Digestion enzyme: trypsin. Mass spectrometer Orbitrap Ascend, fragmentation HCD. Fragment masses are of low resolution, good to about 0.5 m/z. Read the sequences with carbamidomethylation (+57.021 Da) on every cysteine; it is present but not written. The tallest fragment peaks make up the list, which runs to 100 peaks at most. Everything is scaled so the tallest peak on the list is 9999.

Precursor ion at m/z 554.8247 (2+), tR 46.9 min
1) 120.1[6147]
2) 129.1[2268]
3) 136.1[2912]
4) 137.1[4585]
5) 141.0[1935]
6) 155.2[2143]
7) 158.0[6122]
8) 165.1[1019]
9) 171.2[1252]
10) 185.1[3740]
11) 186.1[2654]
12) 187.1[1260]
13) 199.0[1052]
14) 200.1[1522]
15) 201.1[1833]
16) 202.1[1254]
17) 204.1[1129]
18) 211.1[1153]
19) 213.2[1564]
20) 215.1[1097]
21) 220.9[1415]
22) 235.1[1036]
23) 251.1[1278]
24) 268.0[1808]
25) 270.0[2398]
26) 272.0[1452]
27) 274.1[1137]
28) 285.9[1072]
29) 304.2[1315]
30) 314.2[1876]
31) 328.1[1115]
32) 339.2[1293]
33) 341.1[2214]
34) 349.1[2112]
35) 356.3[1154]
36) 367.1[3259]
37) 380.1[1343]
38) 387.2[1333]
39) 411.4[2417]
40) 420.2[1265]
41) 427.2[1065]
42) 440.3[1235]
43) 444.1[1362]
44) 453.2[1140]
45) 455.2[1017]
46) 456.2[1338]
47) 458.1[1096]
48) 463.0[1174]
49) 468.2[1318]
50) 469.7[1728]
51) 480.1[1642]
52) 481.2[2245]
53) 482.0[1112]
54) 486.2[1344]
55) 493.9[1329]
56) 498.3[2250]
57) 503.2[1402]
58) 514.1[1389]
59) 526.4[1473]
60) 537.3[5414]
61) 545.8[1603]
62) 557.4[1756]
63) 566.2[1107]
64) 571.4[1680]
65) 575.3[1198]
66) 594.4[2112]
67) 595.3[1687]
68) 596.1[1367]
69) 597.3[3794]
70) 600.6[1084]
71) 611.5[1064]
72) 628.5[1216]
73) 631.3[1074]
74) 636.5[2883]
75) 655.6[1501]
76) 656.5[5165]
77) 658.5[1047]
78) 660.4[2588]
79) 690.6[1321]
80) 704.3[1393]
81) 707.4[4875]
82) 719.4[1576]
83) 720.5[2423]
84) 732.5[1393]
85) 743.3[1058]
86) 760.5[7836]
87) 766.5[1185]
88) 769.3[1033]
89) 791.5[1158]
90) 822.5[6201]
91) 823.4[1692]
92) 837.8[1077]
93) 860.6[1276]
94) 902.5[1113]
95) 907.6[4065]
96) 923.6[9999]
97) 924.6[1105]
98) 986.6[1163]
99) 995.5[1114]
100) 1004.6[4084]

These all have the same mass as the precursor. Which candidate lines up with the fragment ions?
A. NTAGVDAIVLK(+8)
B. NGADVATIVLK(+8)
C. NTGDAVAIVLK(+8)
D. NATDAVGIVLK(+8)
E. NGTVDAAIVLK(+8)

D
Matches among the b and y ions: 6 for A, 5 for B, 4 for C, 11 for D and 5 for E.

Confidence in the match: high, 99%
Explained peaks: 137.1 y(1)-H2O, 155.2 y(1), 158.0 a(2), 186.1 b(2), 270.0 b(3)-NH3, 367.1 y(3), 456.2 b(5)-NH3, 537.3 y(5), 545.8 parent-H2O^2, 636.5 y(6), 707.4 y(7), 822.5 y(8), 923.6 y(9), 924.6 y(9)+i